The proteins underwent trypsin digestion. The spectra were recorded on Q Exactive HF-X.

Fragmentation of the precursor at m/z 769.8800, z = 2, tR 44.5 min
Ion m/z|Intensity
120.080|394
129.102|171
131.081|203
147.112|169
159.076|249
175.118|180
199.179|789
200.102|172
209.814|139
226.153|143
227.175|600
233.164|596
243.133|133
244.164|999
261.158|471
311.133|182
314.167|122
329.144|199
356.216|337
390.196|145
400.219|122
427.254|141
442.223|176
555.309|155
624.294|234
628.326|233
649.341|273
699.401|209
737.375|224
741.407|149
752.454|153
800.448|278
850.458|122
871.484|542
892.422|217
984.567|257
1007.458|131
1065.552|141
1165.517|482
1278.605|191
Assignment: LFIGTDNEGGNVFR - 0.90
Modifications: none | Monoisotopic mass: 1537.7525 Da | Matched intensity: 27% | Backbone bonds with an ion: 6 of 13 | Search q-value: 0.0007 | Neutral mass: 1537.745 Da | Order taken from the database: L1-F2, G4-T5, N7-E8, G9-F13
What each peak is: Imm-F = 120.080; y1+ = 175.118; a2+ = 233.164; b2+ = 261.158; y6+ = 649.341; y8+ = 892.422; y9+ = 1007.458; y11+ = 1165.517; y12+ = 1278.605
Further peaks fit a co-eluting peptide: LLEAQIATGGIIDPK [z=2] - y1+ = 147.112; b2+ = 227.175; y2+ = 244.164; b3+ = 356.216; b4+ = 427.254; b5+ = 555.309; y7+ = 699.401; y8+ = 800.448; y9+ = 871.484; y10+ = 984.567